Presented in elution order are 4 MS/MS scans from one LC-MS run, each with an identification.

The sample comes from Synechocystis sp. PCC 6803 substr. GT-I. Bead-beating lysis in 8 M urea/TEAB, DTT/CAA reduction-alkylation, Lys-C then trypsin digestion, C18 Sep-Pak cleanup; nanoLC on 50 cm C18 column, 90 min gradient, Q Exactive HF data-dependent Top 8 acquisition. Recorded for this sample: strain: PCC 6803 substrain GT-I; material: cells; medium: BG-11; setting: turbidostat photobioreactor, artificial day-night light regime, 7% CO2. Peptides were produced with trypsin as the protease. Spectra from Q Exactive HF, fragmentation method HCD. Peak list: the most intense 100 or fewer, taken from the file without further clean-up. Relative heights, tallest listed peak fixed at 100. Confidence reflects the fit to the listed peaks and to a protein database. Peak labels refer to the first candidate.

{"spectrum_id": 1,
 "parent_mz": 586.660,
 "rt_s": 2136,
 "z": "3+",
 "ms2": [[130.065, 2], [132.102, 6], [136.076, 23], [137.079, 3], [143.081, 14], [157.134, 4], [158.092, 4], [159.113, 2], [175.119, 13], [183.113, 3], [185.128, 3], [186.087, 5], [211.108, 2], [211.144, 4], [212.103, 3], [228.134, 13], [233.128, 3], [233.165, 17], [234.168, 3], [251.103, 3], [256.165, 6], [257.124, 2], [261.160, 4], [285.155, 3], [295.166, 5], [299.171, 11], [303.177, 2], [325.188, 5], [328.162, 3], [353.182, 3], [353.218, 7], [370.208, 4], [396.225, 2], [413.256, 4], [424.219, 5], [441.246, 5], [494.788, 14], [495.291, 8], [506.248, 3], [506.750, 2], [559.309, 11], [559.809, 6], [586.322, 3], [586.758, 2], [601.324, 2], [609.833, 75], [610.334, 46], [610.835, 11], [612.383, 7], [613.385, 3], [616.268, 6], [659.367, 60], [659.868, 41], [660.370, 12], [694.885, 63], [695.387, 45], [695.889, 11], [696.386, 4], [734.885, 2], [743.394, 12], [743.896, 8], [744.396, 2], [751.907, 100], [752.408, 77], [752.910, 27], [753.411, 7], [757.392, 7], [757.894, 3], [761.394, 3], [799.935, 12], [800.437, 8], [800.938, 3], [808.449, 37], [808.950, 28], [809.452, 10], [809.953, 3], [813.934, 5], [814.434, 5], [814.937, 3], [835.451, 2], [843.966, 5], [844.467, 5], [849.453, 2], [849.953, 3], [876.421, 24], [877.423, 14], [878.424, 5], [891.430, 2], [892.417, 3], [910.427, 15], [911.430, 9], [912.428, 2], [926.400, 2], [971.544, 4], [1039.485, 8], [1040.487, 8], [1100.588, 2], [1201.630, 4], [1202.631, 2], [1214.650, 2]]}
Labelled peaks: 136.076 imm. Y | 137.079 imm. Y isotope | 143.081 b2 | 157.134 int AL-CO | 158.092 y1-NH3 | 175.119 y1 | 185.128 int AL | 186.087 int NA | 228.134 int LN | 256.165 b3 | 285.155 int NAV | 299.171 int ALN | 325.188 int PQV | 353.182 b4-NH3 | 370.208 b4 | 413.256 y7++ | 424.219 b5-NH3 | 441.246 b5 | 494.788 y8++ | 495.291 y8++ isotope | 559.309 y9++ | 559.809 y9++ isotope | 601.324 y10-NH3++ | 609.833 y10++ | 610.334 y10++ isotope | 610.835 y10++ 2nd isotope | 612.383 y5 | 613.385 y5 isotope | 659.367 y11++ | 659.868 y11++ isotope | 660.370 y11++ 2nd isotope | 694.885 y12++ | 695.387 y12++ isotope | 695.889 y12++ 2nd isotope | 696.386 y12++ 3rd isotope | 743.394 y13-NH3++ | 743.896 y13-NH3++ isotope | 744.396 y13-NH3++ 2nd isotope | 751.907 y13++ | 752.408 y13++ isotope | 752.910 y13++ 2nd isotope | 753.411 y13++ 3rd isotope | 799.935 y14-NH3++ | 800.437 y14-NH3++ isotope | 800.938 y14-NH3++ 2nd isotope | 808.449 y14++ | 808.950 y14++ isotope | 809.452 y14++ 2nd isotope | 809.953 y14++ 3rd isotope | 835.451 y15-NH3++ | 843.966 y15++ | 844.467 y15++ isotope | 971.544 y8-NH3 | 1100.588 y9-NH3 | 1201.630 y10-NH3 | 1202.631 y10-NH3 isotope
Best hit: AALNAVTEYGRPQVIR
Confidence: near certain
Alternative assignments: none
Calculated monoisotopic mass: 1756.9584 Da
Likely also present: FISRQEDYI, 2+, precursor 585.79. Ions: 132.102 y1 | 261.160 b2 | 295.166 y2 | 761.394 b6 | 876.421 b7 | 910.427 y7 | 1039.485 b8

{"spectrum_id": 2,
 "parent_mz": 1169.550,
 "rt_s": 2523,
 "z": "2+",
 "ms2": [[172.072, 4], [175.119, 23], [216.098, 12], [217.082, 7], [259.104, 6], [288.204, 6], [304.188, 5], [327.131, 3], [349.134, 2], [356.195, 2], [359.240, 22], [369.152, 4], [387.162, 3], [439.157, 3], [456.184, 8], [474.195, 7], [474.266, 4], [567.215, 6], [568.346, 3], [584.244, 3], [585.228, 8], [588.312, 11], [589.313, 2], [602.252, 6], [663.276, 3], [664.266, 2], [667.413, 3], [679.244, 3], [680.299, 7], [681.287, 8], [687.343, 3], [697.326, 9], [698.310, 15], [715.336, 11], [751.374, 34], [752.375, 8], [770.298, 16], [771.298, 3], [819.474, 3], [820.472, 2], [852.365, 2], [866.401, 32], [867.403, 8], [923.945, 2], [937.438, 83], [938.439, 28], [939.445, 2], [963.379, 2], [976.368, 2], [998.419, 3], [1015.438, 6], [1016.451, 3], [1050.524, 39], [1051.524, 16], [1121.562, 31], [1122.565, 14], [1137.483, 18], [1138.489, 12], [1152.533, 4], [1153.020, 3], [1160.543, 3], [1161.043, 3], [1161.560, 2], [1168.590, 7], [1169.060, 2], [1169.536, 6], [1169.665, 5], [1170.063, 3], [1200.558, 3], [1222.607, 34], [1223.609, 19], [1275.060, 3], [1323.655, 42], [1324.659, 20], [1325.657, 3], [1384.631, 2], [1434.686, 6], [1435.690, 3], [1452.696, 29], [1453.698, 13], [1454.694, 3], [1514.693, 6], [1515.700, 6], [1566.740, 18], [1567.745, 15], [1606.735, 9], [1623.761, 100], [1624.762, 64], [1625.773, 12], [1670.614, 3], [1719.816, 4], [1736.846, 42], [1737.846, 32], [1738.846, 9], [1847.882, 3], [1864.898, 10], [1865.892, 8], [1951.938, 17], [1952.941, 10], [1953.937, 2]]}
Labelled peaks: 172.072 b2 | 175.119 y1 | 216.098 int SQ | 259.104 b3 | 288.204 y2 | 359.240 y3 | 369.152 b4-H2O | 387.162 b4 | 456.184 b5-H2O | 474.195 b5 | 474.266 y4 | 584.244 b6-H2O | 585.228 b6-NH3 | 588.312 y5 | 589.313 y5 isotope | 602.252 b6 | 687.343 a7 | 697.326 b7-H2O | 698.310 b7-NH3 | 715.336 b7 | 751.374 y6 | 752.375 y6 isotope | 866.401 y7 | 867.403 y7 isotope | 923.945 y17-H2O++ | 937.438 y8 | 938.439 y8 isotope | 939.445 y8 2nd isotope | 998.419 b10-NH3 | 1015.438 b10 | 1050.524 y9 | 1051.524 y9 isotope | 1121.562 y10 | 1122.565 y10 isotope | 1160.543 precursor-H2O++ | 1161.043 precursor-H2O++ isotope | 1222.607 y11 | 1223.609 y11 isotope | 1323.655 y12 | 1324.659 y12 isotope | 1325.657 y12 2nd isotope | 1384.631 b14-NH3 | 1434.686 y13-H2O | 1435.690 y13-H2O isotope | 1452.696 y13 | 1453.698 y13 isotope | 1454.694 y13 2nd isotope | 1566.740 y14 | 1567.745 y14 isotope | 1606.735 y15-NH3 | 1623.761 y15 | 1624.762 y15 isotope | 1625.773 y15 2nd isotope | 1719.816 y16-NH3 | 1736.846 y16 | 1737.846 y16 isotope | 1738.846 y16 2nd isotope | 1847.882 y17-NH3 | 1864.898 y17 | 1865.892 y17 isotope | 1951.938 y18 | 1952.941 y18 isotope | 1953.937 y18 2nd isotope
Best hit: GNSQSQLGNETTAIADYNDAIR
Confidence: near certain
Alternative assignments: none
Calculated monoisotopic mass: 2337.0833 Da

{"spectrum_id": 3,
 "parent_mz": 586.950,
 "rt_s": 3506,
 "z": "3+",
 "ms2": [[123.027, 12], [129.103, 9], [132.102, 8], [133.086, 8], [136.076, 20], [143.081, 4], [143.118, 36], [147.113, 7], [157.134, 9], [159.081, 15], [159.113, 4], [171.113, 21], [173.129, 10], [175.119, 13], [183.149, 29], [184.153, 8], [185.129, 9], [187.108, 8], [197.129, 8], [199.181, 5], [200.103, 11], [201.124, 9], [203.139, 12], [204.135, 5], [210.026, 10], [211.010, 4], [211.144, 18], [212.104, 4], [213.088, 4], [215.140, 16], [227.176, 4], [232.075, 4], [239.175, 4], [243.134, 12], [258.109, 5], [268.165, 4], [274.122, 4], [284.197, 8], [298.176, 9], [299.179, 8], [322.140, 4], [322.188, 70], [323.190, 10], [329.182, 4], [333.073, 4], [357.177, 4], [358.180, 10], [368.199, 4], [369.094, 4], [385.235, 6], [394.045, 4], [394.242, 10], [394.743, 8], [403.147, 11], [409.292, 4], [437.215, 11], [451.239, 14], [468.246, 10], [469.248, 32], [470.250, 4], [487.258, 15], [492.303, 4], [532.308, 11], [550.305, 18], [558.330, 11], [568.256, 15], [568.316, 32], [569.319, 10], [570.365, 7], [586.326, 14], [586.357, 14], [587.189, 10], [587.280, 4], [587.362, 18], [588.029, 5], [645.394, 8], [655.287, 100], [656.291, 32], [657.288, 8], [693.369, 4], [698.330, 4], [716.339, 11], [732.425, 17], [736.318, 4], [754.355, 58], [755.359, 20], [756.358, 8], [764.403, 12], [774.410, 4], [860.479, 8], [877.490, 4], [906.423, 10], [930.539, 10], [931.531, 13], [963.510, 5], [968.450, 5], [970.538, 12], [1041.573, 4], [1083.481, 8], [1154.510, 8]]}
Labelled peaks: 136.076 imm. Y | 143.118 a2 | 171.113 b2 | 175.119 y1 | 284.197 b3 | 322.140 int GYT | 322.188 y2 | 323.190 y2 isotope | 403.147 int TADD | 437.215 y3 | 568.256 y4 | 655.287 y5 | 656.291 y5 isotope | 657.288 y5 2nd isotope | 754.355 y6 | 755.359 y6 isotope | 756.358 y6 2nd isotope | 906.423 b9 | 968.450 y8 | 1083.481 y9 | 1154.510 y10
Best hit: GILGYTADDVVSMDFR
Confidence: near certain
Alternative assignments: none
Calculated monoisotopic mass: 1757.8294 Da

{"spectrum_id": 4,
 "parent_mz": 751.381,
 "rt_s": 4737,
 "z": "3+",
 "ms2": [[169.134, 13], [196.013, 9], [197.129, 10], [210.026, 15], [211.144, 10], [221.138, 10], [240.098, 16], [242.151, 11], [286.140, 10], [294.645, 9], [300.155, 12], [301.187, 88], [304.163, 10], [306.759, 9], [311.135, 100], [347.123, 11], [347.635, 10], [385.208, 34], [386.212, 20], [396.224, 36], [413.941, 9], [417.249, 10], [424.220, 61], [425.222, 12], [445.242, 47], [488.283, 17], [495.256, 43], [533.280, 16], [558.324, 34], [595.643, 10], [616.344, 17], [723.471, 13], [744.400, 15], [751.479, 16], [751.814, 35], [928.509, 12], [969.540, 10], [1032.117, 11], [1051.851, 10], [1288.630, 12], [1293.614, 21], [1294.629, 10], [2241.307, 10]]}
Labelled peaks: 240.098 b2 | 242.151 int QI | 300.155 int ALD | 301.187 y3 | 311.135 b3 | 396.224 a4 | 424.220 b4 | 425.222 b4 isotope | 445.242 y5 | 495.256 b5 | 558.324 y6 | 928.509 y9
Best hit: (pyro)-QQALALDIEC(cam)QAEQILGSPGK
Confidence: very likely
Alternative assignments: none
Calculated monoisotopic mass: 2251.1154 Da